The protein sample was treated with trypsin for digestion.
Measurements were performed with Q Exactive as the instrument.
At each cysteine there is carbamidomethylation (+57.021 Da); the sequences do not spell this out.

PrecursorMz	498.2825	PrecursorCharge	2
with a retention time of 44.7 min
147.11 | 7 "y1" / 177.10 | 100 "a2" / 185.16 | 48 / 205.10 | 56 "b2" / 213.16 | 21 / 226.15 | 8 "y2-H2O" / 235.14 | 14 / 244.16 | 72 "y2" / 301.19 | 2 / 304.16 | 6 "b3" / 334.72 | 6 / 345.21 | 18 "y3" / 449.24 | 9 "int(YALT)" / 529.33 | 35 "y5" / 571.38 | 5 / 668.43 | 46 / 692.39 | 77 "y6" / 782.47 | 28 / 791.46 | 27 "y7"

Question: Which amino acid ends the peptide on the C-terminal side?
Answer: Lysine, K.

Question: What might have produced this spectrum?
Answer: GFVYALTPK
Probability: 99%